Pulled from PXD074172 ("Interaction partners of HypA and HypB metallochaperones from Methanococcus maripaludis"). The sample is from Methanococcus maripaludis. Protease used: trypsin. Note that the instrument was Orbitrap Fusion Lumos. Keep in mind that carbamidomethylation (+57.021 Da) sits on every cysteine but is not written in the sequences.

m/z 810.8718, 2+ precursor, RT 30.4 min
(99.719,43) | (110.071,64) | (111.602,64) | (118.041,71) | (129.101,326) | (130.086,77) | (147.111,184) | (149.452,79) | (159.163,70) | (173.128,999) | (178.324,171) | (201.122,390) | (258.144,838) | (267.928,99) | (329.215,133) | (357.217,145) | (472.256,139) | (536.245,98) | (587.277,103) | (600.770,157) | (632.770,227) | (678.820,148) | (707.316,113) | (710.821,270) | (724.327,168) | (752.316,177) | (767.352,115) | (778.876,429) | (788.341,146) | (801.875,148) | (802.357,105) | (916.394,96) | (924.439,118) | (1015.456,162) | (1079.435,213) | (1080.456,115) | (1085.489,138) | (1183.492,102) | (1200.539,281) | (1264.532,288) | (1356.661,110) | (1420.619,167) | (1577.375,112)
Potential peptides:
1) SIGVGQYQHDM[Oxidation]NQK - 99%
Modifications: oxidation on M11 | Formula: C67H105N21O24S | Theoretical neutral mass: 1619.7362 Da | Precursor error: -4.4 ppm | Matched intensity: 76% | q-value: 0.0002 | Measured neutral mass: 1619.729 Da
Interpreted peaks:
mz,ion
173.128,a2
258.144,b3
778.876,precursor-CH4SO^2
201.122,b2
129.101,y1-H2O
1264.532,y10
1200.539,y10-CH4SO
710.821,y12^2
632.770,y10^2
147.111,y1
1420.619,y12
1015.456,y8-CH4SO
600.770,y10-CH4SO^2
801.875,precursor-H2O^2
678.820,y12-CH4SO^2
788.341,y6
357.217,b4
1085.489,b10
329.215,a4
767.352,y13^2
802.357,precursor-NH3^2
587.277,y5-CH4SO
536.245,y4
916.394,y7
130.086,y1-NH3
110.071,H immonium